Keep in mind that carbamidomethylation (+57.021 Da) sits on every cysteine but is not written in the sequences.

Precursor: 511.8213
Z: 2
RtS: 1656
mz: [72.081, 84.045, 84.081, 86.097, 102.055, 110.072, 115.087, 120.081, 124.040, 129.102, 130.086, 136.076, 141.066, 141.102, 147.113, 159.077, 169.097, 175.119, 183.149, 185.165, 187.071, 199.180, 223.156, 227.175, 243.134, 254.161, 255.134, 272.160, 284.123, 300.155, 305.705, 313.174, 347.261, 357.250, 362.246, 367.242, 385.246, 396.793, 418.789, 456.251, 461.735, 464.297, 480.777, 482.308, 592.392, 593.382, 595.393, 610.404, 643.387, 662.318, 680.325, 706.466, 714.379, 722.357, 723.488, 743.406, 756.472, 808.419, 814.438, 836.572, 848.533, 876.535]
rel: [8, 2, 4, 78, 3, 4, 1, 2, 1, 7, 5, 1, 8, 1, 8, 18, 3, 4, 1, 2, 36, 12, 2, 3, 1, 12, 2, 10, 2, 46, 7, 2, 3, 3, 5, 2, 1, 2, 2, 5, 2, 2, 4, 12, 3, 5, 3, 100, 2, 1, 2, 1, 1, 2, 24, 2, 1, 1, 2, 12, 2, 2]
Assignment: GEIIPRPIK - 99%
Precursor error: -0.4 ppm
Matched intensity: 81%
Bond coverage: 5 of 8
Source protein: DNA-directed RNA polymerase subunit beta' (rpoC, Q0RRS9)
Protein positions: 815-823
Measured neutral mass: 1021.628 Da
Marked peaks:
y1	147.113
y3	357.250
y5	610.404
y5^2	305.705
y6	723.488
y6^2	362.246
y7	836.572
y7^2	418.789
b2	187.071
b3	300.155
b8	876.535
y1-H2O	129.102
y1-NH3	130.086
y5-NH3	593.382
y6-NH3	706.466
a2	159.077
a3	272.160
a8	848.533
II-CO internal	199.180
II internal	227.175
EI internal	243.134
PR internal	254.161
IPRP internal	464.297
imm E-H2O	84.045
imm K-NH3	84.081
imm L/I	86.097
imm E	102.055

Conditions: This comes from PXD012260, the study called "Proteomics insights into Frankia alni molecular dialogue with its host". The specimen is from Frankia alni ACN14a. Proteins were proteolysed with trypsin. What were the spectra measured on? Q Exactive.